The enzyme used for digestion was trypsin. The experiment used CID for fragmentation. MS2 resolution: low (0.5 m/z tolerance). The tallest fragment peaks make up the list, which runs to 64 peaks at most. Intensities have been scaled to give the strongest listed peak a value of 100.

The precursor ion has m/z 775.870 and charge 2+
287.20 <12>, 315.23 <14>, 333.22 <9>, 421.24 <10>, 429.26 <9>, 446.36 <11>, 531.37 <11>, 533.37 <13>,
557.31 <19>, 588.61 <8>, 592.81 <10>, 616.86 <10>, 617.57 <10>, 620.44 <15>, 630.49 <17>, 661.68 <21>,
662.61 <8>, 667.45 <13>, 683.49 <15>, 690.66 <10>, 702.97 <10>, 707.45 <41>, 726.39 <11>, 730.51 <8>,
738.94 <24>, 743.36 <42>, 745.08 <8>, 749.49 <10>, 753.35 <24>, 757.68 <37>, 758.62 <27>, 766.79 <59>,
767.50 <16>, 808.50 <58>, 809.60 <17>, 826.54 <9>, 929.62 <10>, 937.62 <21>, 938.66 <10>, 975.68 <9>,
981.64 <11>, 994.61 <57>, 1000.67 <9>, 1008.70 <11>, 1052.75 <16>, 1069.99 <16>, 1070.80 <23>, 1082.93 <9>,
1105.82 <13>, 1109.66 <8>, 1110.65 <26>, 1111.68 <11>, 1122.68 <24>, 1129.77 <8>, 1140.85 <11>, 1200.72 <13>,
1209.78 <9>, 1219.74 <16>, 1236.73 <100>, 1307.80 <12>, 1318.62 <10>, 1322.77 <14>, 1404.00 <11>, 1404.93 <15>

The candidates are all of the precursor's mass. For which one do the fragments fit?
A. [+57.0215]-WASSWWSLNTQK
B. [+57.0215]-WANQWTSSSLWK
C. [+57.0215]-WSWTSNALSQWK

Option B. Matched b and y ions per candidate: 6 for A, 16 for B and 4 for C.

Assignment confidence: high
Annotated peaks: {"a2": 287.20, "b2": 315.23, "y2": 333.22, "b3": 429.26, "y3": 446.36, "y4": 533.37, "b4": 557.31, "y5": 620.44, "y6": 707.45, "b5-NH3": 726.39, "b5": 743.36, "prec-H2O++": 766.79, "y7": 808.50, "y7 isotope": 809.60, "b6-H2O": 826.54, "y8": 994.61, "y9": 1122.68, "b10-H2O": 1200.72, "y10": 1236.73, "y11": 1307.80}